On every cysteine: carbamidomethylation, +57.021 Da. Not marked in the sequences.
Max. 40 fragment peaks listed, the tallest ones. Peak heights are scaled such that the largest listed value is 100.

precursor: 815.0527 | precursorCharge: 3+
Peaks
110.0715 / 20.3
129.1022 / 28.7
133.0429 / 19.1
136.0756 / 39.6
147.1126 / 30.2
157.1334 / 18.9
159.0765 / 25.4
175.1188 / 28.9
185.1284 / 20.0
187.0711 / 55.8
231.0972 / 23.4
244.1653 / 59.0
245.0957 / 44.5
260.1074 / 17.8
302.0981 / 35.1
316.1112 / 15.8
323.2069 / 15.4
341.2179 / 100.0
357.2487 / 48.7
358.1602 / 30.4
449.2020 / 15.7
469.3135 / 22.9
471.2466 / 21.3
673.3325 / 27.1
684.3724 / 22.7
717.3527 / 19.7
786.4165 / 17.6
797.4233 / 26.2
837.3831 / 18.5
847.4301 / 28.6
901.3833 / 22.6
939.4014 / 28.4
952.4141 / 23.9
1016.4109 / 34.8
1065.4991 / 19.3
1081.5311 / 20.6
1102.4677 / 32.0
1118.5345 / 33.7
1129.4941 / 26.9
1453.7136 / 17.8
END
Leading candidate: KGEVCVLTCAPM[Oxidation]YAYGAAGSPPK, high
Chemical formula: C106H167N27O33S3; Bond coverage: 9 of 22; Protein's organism: Spodoptera frugiperda; Observed mass: 2442.136 Da; Residues whose order the peaks leave open: K1-V6, T8-A10, P11-M12, Y13-A14, G16-S20
Identified fragments:
y1-H2O: 129.1022
imm. C(cam): 133.0429
imm. Y: 136.0756
y1: 147.1126
y2: 244.1653
y3-H2O: 323.2069
y3: 341.2179
b6: 673.3325
y8: 684.3724
b7: 786.4165
y9: 847.4301
y11: 1081.5311
b10: 1118.5345

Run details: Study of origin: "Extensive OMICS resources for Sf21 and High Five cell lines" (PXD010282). Organisms in this study: Spodoptera frugiperda and Trichoplusia ni. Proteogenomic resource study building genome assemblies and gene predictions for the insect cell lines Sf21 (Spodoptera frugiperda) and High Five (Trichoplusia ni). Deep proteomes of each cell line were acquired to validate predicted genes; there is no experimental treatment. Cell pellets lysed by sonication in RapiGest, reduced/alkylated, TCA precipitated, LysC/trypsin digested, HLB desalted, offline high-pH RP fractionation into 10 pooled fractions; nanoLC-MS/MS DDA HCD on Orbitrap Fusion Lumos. Conditions of this sample: strain: Sf21; material: cells; extract: tryptic peptides, high pH reversed-phase prefractionated; method: MaxQuant Andromeda peak list, HCD FTMS. enzyme=trypsin. Multiply charged fragments may be listed at their singly charged m/z, since the data were charge-deconvoluted.